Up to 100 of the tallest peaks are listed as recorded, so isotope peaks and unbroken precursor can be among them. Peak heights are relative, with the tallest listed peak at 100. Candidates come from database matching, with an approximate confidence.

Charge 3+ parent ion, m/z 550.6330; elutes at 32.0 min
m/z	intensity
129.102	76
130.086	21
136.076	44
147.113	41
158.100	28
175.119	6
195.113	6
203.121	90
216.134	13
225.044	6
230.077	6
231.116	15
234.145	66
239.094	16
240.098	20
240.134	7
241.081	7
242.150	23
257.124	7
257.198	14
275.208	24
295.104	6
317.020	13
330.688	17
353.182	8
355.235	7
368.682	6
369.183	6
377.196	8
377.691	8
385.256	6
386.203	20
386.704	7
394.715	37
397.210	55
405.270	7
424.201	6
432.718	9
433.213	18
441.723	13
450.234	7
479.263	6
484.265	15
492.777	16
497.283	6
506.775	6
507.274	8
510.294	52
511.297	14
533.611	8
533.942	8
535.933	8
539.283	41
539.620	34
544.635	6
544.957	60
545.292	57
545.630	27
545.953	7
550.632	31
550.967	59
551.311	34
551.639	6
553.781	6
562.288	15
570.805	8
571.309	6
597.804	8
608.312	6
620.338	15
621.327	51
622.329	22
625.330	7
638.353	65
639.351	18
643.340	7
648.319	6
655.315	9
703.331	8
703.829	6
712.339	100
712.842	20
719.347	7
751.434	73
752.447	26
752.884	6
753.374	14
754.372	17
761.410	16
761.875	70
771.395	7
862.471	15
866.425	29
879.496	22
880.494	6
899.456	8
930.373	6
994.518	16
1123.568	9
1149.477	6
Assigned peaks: 147.11 y1 +K, 234.15 y2 +S, 397.21 y3 +Y, 510.29 y4 +L, 638.35 y5 +Q, 751.43 y6 +L, 879.50 y7 +Q, 257.20 b2 +KK, 129.10 b2++, 385.26 b3 +Q, 643.34 b5 +Q(deam)E, 771.40 b6 +Q, 386.20 b6++, 899.46 b7 +Q, 450.23 b7++, 506.78 b8++ +L, 570.81 b9++ +Q, 130.09 y1-NH3, 216.13 y2-H2O, 620.34 y5-H2O, 621.33 y5-NH3, 862.47 y7-NH3, 752.88 y12-NH3++, 625.33 b5-H2O, 754.37 b6-NH3, 377.20 b6-H2O++, 377.69 b6-NH3++, 441.72 b7-NH3++, 1123.57 b9-NH3, 562.29 b9-NH3++, 544.64 p-H2O+++, 544.96 p-NH3+++, 550.63 p+++, 242.15 internal-QL, 257.12 internal-QQ, 355.24 internal-LQL, 136.08 immonium Y, 386.70 b6++ isotope, 511.30 y4 isotope, 545.29 p-NH3+++ isotope, 545.63 p-NH3+++ 2nd isotope, 550.97 p+++ isotope, 571.31 b9++ isotope, 622.33 y5-NH3 isotope, 639.35 y5 isotope, 880.49 y7 isotope
First choice: KKQQ(deam)EQQLQLYSK (90%) or KKQ(deam)QEQQLQLYSK (10%)
Too few site-determining ions to place the modification firmly.
Calculated monoisotopic mass: 1648.8784 Da; Matched intensity: 55%; Bond coverage: 10 of 12; From protein: Protein FAN (NSMAF, Q92636); Protein positions: 6-18; Observed mass: 1648.877 Da

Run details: This sample is of Homo sapiens origin. Proteins were cut into peptides with trypsin. Precursors were fragmented using HCD.